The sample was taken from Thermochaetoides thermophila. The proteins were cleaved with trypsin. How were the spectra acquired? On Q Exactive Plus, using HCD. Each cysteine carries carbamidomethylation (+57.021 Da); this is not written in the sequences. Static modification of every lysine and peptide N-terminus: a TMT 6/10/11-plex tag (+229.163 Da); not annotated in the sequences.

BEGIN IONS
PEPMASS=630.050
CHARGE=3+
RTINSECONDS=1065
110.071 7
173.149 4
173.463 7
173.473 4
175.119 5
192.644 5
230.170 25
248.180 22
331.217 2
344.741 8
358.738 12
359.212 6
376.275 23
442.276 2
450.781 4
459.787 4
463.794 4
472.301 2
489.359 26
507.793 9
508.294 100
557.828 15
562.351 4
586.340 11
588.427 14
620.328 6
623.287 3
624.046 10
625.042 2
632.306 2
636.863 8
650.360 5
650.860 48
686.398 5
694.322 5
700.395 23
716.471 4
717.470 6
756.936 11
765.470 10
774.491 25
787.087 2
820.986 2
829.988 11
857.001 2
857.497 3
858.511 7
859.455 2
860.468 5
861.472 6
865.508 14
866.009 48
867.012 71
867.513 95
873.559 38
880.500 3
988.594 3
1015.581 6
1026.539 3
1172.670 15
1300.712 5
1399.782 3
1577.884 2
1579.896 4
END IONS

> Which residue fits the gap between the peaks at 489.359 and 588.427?
Gap: 99.068 | Match: valine (V) | Residue mass: 99.068

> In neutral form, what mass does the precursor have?
1887.128 Da, which is the difference m/z − 1.00728 multiplied by 3.

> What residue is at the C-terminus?
Lysine (K)

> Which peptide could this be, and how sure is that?
EKPSDVGEVLK
How sure: high

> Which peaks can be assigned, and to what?
508.294  b5^2
650.860  b8^2
873.559  y6
489.359  y2
774.491  y5
230.170  cleaved tag
376.275  y1
700.395  b9^2
557.828  b6^2
1172.670  y9
588.427  y3
358.738  b2^2
756.936  b10^2
586.340  b7^2
624.046  prec-H2O^3
765.470  y10^2
359.212  b1
1015.581  b5
717.470  y4
1300.712  b8
450.781  b4^2
716.471  b2
1399.782  b9
988.594  y7
331.217  a1

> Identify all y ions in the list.
y1, y2, y3, y4, y5, y6, y7, y9 and y10.

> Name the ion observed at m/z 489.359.
Identity of m/z 489.359: y2 - the last 2 residues (LK), charge 1+.